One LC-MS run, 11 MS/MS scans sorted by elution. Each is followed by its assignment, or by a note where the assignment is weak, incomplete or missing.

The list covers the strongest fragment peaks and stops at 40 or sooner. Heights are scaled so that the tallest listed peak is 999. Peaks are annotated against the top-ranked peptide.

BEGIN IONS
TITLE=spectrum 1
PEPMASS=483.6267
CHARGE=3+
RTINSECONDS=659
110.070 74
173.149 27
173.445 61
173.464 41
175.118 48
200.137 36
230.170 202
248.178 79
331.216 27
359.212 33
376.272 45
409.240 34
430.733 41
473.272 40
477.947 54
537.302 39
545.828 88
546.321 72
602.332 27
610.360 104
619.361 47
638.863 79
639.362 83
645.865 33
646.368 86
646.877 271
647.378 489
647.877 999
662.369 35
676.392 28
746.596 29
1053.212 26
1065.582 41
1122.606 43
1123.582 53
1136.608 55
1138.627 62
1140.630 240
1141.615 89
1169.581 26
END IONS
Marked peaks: no ion series assigned
Best hit: none found

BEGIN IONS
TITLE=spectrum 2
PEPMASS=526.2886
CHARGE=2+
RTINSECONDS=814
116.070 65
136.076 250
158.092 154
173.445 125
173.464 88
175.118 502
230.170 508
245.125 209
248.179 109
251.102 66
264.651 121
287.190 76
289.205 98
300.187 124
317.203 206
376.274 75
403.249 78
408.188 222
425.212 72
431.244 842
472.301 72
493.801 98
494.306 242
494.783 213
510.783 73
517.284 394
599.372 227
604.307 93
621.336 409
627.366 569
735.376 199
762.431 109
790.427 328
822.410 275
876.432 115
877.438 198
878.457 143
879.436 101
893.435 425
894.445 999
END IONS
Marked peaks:
431.244: b2
627.366: b4
230.170: whole tag
175.118: y1
621.336: y5
517.284: precursor-H2O^2
790.427: b5
136.076: imm(Y)
599.372: a4
408.188: y3-NH3
245.125: y2-NH3
317.203: b1
735.376: y6
158.092: y1-NH3
762.431: a5
289.205: a1
604.307: y5-NH3
403.249: a2
425.212: y3
251.102: internal-YS
Best hit: [+229.1629]-SNPVYSR - very likely, 85%

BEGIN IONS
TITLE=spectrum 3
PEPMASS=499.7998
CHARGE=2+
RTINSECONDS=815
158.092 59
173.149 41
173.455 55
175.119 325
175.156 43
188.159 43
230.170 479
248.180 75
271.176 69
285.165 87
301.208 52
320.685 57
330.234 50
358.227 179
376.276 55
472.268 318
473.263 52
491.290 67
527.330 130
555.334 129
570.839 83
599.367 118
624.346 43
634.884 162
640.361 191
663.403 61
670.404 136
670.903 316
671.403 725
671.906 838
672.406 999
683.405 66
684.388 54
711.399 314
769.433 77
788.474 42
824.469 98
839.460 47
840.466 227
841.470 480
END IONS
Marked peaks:
230.170: whole tag
175.119: y1
472.268: b2
711.399: b5
640.361: b4
358.227: b1
527.330: y5
271.176: y2-NH3
491.290: precursor-NH3^2
683.405: a5
158.092: y1-NH3
330.234: a1
624.346: y6-NH3
Best hit: [+229.1629]-QNPAALR - very likely, 85%

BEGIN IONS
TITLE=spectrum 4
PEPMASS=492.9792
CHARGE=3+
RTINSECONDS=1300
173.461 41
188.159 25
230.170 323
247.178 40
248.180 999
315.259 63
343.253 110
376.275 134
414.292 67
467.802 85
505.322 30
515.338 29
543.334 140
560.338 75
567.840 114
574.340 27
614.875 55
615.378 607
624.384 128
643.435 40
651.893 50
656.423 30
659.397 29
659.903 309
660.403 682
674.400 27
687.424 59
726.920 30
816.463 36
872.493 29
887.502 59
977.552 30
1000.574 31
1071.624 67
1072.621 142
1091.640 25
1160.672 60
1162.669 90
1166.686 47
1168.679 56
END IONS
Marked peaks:
230.170: whole tag
543.334: b3
376.275: y1
567.840: y8^2
343.253: b1
467.802: y6^2
414.292: b2
315.259: a1
656.423: b4
515.338: a3
Best hit: [+229.1629]-IAELFQAVK[+229.1629] - long shot, 30%

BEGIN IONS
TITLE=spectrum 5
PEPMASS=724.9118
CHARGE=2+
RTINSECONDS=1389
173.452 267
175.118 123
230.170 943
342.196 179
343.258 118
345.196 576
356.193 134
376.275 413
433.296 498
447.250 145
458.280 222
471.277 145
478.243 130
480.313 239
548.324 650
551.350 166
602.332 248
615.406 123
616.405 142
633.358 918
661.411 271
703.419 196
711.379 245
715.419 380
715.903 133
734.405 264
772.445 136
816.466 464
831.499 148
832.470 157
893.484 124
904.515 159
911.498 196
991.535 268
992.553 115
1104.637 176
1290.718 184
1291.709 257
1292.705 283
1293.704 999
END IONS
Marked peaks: no ion series assigned
Best hit: not identified

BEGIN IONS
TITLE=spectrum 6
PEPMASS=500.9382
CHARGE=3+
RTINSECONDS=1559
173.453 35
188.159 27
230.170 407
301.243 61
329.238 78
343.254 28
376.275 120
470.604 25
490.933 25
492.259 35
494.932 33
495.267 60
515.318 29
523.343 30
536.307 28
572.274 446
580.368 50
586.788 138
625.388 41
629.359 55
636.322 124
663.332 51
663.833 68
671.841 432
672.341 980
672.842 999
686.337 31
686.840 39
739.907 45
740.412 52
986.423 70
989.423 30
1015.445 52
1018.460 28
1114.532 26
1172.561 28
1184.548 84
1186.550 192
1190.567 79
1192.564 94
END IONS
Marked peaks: no ion series assigned
Best hit: no peptide assigned

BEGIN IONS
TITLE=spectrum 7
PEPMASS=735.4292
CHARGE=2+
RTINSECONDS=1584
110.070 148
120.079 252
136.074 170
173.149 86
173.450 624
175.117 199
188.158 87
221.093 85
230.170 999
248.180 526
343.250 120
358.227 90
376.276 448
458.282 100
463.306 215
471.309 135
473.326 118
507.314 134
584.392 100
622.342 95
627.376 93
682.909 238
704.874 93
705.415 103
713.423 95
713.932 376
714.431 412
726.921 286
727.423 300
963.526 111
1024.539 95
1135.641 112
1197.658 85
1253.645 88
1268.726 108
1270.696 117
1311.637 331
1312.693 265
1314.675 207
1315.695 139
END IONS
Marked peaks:
230.170: whole tag
376.276: y1
727.423: precursor-NH3^2 13C
726.921: precursor-NH3^2
136.074: imm(Y)
471.309: b2
507.314: y2
963.526: b6
584.392: b3
622.342: y3
358.227: b1
Best hit: [+229.1629]-QLLYTDMK[+229.1629] - likely, 75%

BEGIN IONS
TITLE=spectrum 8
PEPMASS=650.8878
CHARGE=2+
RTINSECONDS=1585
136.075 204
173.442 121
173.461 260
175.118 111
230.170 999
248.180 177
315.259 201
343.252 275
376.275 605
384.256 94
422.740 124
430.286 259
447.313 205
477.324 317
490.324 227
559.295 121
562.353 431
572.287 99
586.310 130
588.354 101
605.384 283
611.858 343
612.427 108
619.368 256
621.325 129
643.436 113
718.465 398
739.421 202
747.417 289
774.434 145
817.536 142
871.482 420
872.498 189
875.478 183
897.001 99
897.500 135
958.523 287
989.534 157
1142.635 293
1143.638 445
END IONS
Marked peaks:
230.170: whole tag
376.275: y1
562.353: y2
871.482: y5
958.523: y6
343.252: b1
430.286: b2
739.421: b5
315.259: a1
774.434: y4
Best hit: [+229.1629]-ISPPDWK[+229.1629] - very likely, 85%

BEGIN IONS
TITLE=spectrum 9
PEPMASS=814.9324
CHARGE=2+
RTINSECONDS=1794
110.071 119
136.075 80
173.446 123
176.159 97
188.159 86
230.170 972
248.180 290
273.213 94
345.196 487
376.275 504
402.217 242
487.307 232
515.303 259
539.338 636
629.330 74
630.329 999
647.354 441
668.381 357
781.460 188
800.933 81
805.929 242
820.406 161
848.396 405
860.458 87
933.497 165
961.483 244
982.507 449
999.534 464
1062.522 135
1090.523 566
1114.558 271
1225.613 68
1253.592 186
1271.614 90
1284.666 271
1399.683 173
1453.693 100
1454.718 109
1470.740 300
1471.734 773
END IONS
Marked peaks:
630.329: b4
230.170: whole tag
376.275: y1
345.196: b1
999.534: y6
982.507: y6-NH3
1284.666: y9
1114.558: y7
515.303: b3
402.217: b2
805.929: precursor-H2O^2
487.307: a3
1253.592: b9
Best hit: [+229.1629]-DGIDEFM[+15.9949]SLK[+229.1629] - toss-up, 60%

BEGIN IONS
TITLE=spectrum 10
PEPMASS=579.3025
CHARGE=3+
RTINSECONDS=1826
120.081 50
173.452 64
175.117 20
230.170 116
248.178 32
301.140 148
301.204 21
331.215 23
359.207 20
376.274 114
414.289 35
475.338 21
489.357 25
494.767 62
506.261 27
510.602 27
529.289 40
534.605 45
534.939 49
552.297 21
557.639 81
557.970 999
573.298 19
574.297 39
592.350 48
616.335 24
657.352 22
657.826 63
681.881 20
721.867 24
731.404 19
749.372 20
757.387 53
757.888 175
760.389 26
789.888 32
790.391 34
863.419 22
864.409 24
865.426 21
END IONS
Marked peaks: no ion series assigned
Best hit: no peptide assigned

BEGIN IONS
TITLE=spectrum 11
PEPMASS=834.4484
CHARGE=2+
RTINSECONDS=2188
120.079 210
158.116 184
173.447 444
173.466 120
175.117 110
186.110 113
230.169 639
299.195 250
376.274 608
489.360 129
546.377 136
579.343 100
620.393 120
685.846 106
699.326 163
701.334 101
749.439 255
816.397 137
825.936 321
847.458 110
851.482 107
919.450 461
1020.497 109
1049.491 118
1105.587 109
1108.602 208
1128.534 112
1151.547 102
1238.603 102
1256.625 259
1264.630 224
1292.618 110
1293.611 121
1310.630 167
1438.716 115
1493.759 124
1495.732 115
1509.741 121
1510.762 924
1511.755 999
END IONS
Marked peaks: no ion series assigned
Best hit: unassigned

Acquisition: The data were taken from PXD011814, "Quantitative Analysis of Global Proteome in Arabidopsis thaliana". This sample is of Arabidopsis thaliana origin. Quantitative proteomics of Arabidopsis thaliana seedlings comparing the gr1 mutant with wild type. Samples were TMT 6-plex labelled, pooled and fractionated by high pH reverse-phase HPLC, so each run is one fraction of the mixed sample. Experimental condition: material: seedling. Digestion of the proteins employed trypsin. Instrument: Q Exactive; fragmentation: HCD.